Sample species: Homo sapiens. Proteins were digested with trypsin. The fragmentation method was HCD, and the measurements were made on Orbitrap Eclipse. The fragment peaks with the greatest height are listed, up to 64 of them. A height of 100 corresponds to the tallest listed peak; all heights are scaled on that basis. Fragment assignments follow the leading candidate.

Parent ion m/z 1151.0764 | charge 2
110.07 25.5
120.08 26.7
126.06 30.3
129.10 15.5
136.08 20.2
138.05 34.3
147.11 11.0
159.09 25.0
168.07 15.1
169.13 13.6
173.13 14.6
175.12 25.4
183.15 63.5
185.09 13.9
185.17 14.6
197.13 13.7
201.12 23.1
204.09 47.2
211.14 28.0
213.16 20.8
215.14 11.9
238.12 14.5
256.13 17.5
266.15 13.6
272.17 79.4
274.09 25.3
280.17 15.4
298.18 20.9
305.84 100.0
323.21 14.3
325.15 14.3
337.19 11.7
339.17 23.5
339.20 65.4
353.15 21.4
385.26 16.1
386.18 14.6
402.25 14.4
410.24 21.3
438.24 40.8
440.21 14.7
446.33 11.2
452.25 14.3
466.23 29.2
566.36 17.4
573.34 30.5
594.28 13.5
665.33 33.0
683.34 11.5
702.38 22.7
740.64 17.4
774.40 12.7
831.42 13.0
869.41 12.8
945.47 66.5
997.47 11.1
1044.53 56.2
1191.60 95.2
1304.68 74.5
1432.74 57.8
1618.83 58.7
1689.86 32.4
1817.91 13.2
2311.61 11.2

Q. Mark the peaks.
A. {"120.08": "Imm-F", "159.09": "Imm-W", "175.12": "y1", "183.15": "int. PI-28", "185.09": "int. SP", "197.13": "int. TI-18", "211.14": "int. PI", "215.14": "int. TI", "272.17": "y2", "280.17": "int. SPI-18", "298.18": "int. SPI", "339.20": "int. PIQ", "353.15": "b4-18", "385.26": "y3", "386.18": "int. QAW", "410.24": "int. PIQA", "466.23": "b5-18", "573.34": "y5", "594.28": "b6-18", "665.33": "b7-18", "683.34": "b7", "702.38": "y6", "831.42": "y7", "869.41": "b8", "945.47": "y8", "997.47": "b9", "1044.53": "y9", "1191.60": "y10", "1304.68": "y11", "1432.74": "y12", "1618.83": "y13", "1689.86": "y14", "1817.91": "y15"}

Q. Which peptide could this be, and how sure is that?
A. EGSPIQAWQLFVNEESTIPR
Confidence: 0.99
Other contenders: n/a

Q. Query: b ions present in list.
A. b7, b8 and b9.

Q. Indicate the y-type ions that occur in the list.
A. y1, y2, y3, y5, y6, y7, y8, y9, y10, y11, y12, y13, y14 and y15.

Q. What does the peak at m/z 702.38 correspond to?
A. At m/z 702.38: y6, corresponding to the last 6 residues (ESTIPR), charge 1+.

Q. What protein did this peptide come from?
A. Polymeric immunoglobulin receptor (PIGR, P01833), residues 335 to 354.